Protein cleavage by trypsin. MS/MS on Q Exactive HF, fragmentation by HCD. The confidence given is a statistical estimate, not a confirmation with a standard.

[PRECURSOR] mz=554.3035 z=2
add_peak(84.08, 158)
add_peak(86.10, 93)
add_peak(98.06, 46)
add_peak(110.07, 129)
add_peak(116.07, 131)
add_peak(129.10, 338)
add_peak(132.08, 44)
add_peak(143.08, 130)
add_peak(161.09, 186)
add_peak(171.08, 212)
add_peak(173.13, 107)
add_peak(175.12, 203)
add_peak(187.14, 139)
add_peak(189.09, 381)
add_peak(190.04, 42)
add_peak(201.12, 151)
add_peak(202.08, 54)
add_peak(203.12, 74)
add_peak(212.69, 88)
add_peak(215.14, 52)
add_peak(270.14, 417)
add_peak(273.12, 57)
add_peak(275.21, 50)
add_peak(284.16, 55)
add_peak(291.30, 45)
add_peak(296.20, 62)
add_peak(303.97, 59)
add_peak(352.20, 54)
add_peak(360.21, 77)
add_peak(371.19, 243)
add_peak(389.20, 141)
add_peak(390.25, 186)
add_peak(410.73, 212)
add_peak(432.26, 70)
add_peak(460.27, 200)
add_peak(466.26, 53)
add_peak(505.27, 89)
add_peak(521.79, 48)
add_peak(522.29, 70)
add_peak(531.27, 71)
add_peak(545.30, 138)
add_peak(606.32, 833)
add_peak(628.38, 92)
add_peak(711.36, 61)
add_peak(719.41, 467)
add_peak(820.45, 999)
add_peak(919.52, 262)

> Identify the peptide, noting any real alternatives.
STVTITDSKR
Probability correct: 0.99

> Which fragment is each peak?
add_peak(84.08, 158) imm K-NH3
add_peak(86.10, 93) imm L/I
add_peak(98.06, 46) ?
add_peak(110.07, 129) ?
add_peak(116.07, 131) ?
add_peak(129.10, 338) ?
add_peak(132.08, 44) ?
add_peak(143.08, 130) ?
add_peak(161.09, 186) a2
add_peak(171.08, 212) b2-H2O
add_peak(173.13, 107) internal-TV-CO
add_peak(175.12, 203) y1
add_peak(187.14, 139) internal-TI-CO
add_peak(189.09, 381) b2
add_peak(190.04, 42) ?
add_peak(201.12, 151) internal-TV
add_peak(202.08, 54) ?
add_peak(203.12, 74) ?
add_peak(212.69, 88) ?
add_peak(215.14, 52) internal-TI
add_peak(270.14, 417) b3-H2O
add_peak(273.12, 57) ?
add_peak(275.21, 50) ?
add_peak(284.16, 55) ?
add_peak(291.30, 45) ?
add_peak(296.20, 62) ?
add_peak(303.97, 59) ?
add_peak(352.20, 54) ?
add_peak(360.21, 77) y6++
add_peak(371.19, 243) b4-H2O
add_peak(389.20, 141) b4
add_peak(390.25, 186) y3
add_peak(410.73, 212) y7++
add_peak(432.26, 70) ?
add_peak(460.27, 200) y8++
add_peak(466.26, 53) ?
add_peak(505.27, 89) y4
add_peak(521.79, 48) ?
add_peak(522.29, 70) ?
add_peak(531.27, 71) ?
add_peak(545.30, 138) precursor-H2O++
add_peak(606.32, 833) y5
add_peak(628.38, 92) ?
add_peak(711.36, 61) ?
add_peak(719.41, 467) y6
add_peak(820.45, 999) y7
add_peak(919.52, 262) y8

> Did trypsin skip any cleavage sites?
1 in total, after K9.

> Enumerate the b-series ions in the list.
b2 and b4.